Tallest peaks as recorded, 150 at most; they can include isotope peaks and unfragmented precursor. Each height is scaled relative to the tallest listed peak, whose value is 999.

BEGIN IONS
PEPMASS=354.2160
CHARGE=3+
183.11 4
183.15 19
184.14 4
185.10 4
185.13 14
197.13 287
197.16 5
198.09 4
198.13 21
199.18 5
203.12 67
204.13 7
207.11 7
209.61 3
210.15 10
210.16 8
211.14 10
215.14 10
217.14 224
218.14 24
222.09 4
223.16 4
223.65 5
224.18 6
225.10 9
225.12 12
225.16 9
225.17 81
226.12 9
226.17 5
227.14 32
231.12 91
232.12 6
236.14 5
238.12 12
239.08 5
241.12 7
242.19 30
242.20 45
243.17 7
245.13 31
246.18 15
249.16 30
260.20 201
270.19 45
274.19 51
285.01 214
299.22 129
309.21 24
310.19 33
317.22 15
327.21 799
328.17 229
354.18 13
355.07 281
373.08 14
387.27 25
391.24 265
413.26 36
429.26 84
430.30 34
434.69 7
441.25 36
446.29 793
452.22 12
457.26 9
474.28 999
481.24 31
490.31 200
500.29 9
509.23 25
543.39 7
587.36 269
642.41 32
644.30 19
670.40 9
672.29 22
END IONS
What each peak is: [(260.20, "y2 +IK"), (391.24, "y3 +M"), (490.31, "y4 +V"), (587.36, "y5 +P"), (270.19, "b2 +RI"), (327.21, "b3 +G"), (474.28, "b4 +F"), (670.40, "b6 +PV"), (242.19, "y2-H2O"), (243.17, "y2-NH3"), (309.21, "b3-H2O"), (310.19, "b3-NH3"), (457.26, "b4-NH3"), (242.20, "a2"), (299.22, "a3"), (446.29, "a4"), (642.41, "a6"), (197.13, "internal PV"), (203.12, "internal VM-CO"), (217.14, "internal MI-CO"), (231.12, "internal VM"), (245.13, "internal MI"), (328.17, "internal PVM"), (441.25, "internal PVMI"), (198.13, "internal PV isotope"), (204.13, "internal VM-CO isotope"), (218.14, "internal MI-CO isotope"), (232.12, "internal VM isotope")]
Best hit: RIGFPVMIK
P(correct): 0.99
Formula: C50H85N13O10S; Calculated mass: 1059.6263 Da; Precursor error: -0.1 ppm; Explained intensity: 80%; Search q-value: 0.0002; Protein: Acetyl-CoA carboxylase (ACC1, Q00955); Location: 244-252; Organism: Saccharomyces cerevisiae; Observed mass: 1059.626 Da

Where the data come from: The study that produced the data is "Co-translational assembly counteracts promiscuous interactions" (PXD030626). The sample was taken from Saccharomyces cerevisiae. The sample was digested using trypsin. Spectrometer: Orbitrap Fusion Lumos. The peak lists were processed by MaxQuant, which moves fragments of known charge to their 1+ m/z.